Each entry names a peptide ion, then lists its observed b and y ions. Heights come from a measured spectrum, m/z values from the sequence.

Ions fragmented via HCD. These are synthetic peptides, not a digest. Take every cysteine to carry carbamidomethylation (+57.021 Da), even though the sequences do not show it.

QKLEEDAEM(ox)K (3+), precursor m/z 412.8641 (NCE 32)
147.113 39 y1
247.618 12 y4(2+)
257.161 3 b2
294.148 100 y2
370.245 10 b3
372.182 9 b6(2+)
423.191 42 y3
494.228 81 y4
499.287 5 b4
554.763 9 y9(2+)
609.255 58 y5
738.297 18 y6
867.340 14 y7
980.424 4 y8

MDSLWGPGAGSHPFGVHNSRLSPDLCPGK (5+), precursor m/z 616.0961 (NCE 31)
147.113 20 y1
204.134 11 y2
247.075 59 b2
301.187 100 y3
334.107 49 b3
447.191 8 b4
461.218 10 y4
494.249 5 y13(3+)
574.302 25 y5
595.302 4 y16(3+)
627.653 44 y17(3+)
633.270 4 b5
672.340 7 y12(2+)
673.339 11 y18(3+)
690.292 6 b6
721.357 22 y20(3+)
740.870 14 y13(2+)
745.036 18 y21(3+)
764.043 71 y22(3+)
764.364 94 b22(3+)
786.381 9 y7
790.404 7 y14(2+)
796.394 62 y23(3+)
796.715 76 b23(3+)
815.401 90 y24(3+)
818.915 18 y15(2+)
872.752 2 b25(3+)
877.428 18 y25(3+)
892.449 11 y16(2+)
940.975 66 y17(2+)
986.498 2 y9
1009.505 6 y18(2+)
1053.021 4 y19(2+)
1081.532 8 y20(2+)
1145.561 3 y22(2+)
1343.674 2 y12

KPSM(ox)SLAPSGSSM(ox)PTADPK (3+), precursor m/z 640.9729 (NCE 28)
147.113 7 y1
226.155 9 b2
244.166 96 y2
274.131 5 b5(2+)
314.669 7 y6(2+)
330.673 9 b6(2+)
366.191 6 b7(2+)
388.186 4 y7(2+)
431.702 8 y8(2+)
547.254 7 b5
595.772 32 y12(2+)
628.330 100 y6
647.294 5 b13(2+)
660.339 13 b6
731.376 43 b7
775.365 12 y7
839.377 9 b17(2+)
862.398 10 y8
915.460 5 b9
972.482 12 b10
1006.451 7 y10
1059.514 4 b11
1093.483 5 y11
1190.536 19 y12
1293.581 8 b13

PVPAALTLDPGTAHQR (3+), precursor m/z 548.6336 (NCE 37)
175.119 11 y1
197.128 20 b2
220.622 4 y3(2+)
256.140 3 y4(2+)
294.181 1 b3
303.178 8 y2
306.664 3 y5(2+)
335.175 4 y6(2+)
365.218 3 b4
383.701 55 y7(2+)
436.255 20 b5
440.236 10 y3
441.215 4 y8(2+)
497.757 1 y9(2+)
511.274 12 y4
548.281 12 y10(2+)
549.340 4 b6
604.823 1 y11(2+)
612.321 9 y5
640.341 1 y12(2+)
650.387 2 b7
669.343 21 y6
671.362 1 b14(2+)
724.386 1 y14(2+)
766.395 100 y7
881.422 13 y8
994.506 5 y9
1095.554 8 y10
1208.638 2 y11
1279.675 2 y12
1350.712 1 y13

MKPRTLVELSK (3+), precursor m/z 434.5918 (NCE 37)
147.113 85 y1
234.145 100 y2
260.143 5 b2
347.229 25 y3
413.752 1 b7(2+)
476.271 12 y4
478.273 29 b8(2+)
521.816 75 y9(2+)
575.340 5 y5
585.864 9 y10(2+)
614.344 1 b5
688.424 2 y6
727.428 2 b6
789.472 4 y7
826.497 5 b7
955.539 25 b8
1042.625 3 y9

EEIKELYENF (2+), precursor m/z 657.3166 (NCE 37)
166.086 100 y1
259.092 45 b2
280.129 19 y2
372.177 10 b3
500.271 9 b4
629.314 23 b5
742.398 15 b6
905.461 6 b7

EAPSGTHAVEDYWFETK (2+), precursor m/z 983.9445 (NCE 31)
147.113 10 y1
201.087 3 b2
248.160 43 y2
377.203 17 y3
524.271 29 y4
543.241 3 b6
680.300 9 b7
710.351 11 y5
712.828 12 y11(2+)
722.312 2 b13(2+)
751.337 16 b8
791.862 9 y13(2+)
835.378 3 y14(2+)
850.405 10 b9
873.414 21 y6
883.905 100 y15(2+)
919.423 13 y16(2+)
979.448 3 b10
988.441 7 y7
1094.475 10 b11
1117.484 16 y8
1216.552 23 y9
1257.538 10 b12
1287.589 23 y10
1424.648 14 y11
1443.618 7 b13
1719.729 3 b15

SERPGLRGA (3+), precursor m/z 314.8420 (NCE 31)
147.076 7 y2
285.672 32 y6(2+)
303.178 15 y3
363.722 49 y7(2+)
373.183 10 b3
416.262 18 y4
428.243 61 y8(2+)
473.283 37 y5
570.336 100 y6

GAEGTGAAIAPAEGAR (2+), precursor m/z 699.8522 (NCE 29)
129.066 9 b2
175.119 3 y1
258.108 7 b3
303.178 9 y3
315.130 4 b4
416.178 8 b5
432.220 2 y4
473.199 2 b6
503.257 2 y5
544.236 6 b7
600.310 78 y6
615.273 10 b8
635.823 1 y14(2+)
671.341 100 y15(2+)
671.347 100 y7
728.357 5 b9
784.431 67 y8
799.394 3 b10
855.468 70 y9
926.505 24 y10
983.527 61 y11
1084.575 11 y12
1141.596 12 y13
1270.639 1 y14

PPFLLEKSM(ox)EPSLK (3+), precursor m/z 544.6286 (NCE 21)
147.113 22 y1
404.199 20 y7(2+)
444.282 27 y4
530.281 8 b9(2+)
532.768 6 y9(2+)
589.310 8 y10(2+)
594.802 29 b10(2+)
645.852 17 y11(2+)
686.844 8 b12(2+)
697.392 15 b6
719.387 34 y12(2+)
743.387 54 b13(2+)
767.913 100 y13(2+)
807.392 8 y7
825.487 6 b7

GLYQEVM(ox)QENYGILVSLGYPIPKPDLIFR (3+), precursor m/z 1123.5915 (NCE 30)
175.119 15 y1
334.176 9 b3
493.295 13 y8(2+)
548.355 12 y4
591.277 14 b5
598.364 23 y10(2+)
690.346 10 b6
760.435 35 y6
808.464 8 y14(2+)
985.583 91 y8
999.593 8 y18(2+)
1138.146 12 y20(2+)
1195.720 100 y10
1340.214 11 y23(2+)
1358.783 26 y11
1415.805 29 y12
1615.921 14 y14

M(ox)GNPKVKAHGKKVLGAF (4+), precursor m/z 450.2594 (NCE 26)
166.086 100 y1
205.064 5 b2
237.123 12 y2
294.145 1 y3
319.107 4 b3
385.905 1 y11(3+)
388.882 1 b11(3+)
410.258 6 y8(2+)
418.928 7 y12(3+)
421.731 2 b8(2+)
464.603 1 b13(3+)
478.787 2 y9(2+)
490.261 4 b9(2+)
493.977 30 y14(3+)
502.298 7 b14(3+)
506.297 1 y5
514.306 12 y10(2+)
521.305 11 b15(3+)
531.991 11 y15(3+)
544.984 73 b16(3+)
550.998 59 y16(3+)
578.353 6 y11(2+)
627.888 13 y12(2+)
634.392 3 y6
740.462 3 y14(2+)
819.509 2 y8

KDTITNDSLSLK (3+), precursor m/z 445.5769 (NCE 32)
147.113 64 y1
244.129 68 b2
260.197 39 y2
280.158 4 b5(2+)
345.177 45 b3
347.229 100 y3
458.261 67 b4
460.313 65 y4
547.345 65 y5
559.309 12 b5
662.372 68 y6
673.352 11 b6
776.415 49 y7
788.378 16 b7
875.411 4 b8
877.463 5 y8